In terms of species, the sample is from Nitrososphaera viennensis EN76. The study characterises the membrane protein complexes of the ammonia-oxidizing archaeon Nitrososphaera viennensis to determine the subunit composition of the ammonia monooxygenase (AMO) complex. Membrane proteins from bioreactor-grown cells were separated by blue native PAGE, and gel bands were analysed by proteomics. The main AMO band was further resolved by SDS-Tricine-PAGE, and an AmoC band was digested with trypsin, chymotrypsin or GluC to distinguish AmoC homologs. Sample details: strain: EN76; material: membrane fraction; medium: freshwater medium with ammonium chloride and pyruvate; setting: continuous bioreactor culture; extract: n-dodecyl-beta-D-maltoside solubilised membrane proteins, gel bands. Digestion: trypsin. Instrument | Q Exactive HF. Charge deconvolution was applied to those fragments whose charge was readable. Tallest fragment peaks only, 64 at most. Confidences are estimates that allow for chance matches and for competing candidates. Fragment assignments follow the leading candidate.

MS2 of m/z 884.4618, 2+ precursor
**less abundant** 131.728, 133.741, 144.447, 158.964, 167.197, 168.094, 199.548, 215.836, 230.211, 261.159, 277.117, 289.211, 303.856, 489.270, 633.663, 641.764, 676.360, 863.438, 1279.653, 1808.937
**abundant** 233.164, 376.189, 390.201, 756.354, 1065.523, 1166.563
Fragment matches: 676.360 y6+ | 1065.523 y9+ | 1166.563 y10+ | 1279.653 y11+ | 261.159 b2+ | 390.201 b3+ | 489.270 b4+ | 233.164 a2+ | 277.117 FE internal | 376.189 FEV internal
Possible sequences: {"IFEVLTPEYTTQQAK": 0.90}
Elemental formula: C81H126N18O26
Precursor error: -0.0 ppm
Matched intensity: 59%
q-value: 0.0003
From protein: Uncharacterized protein (NVIE_021730, A0A060HLV0)
Residues the ladder does not order: I1-F2, P7-Y9, T10-K15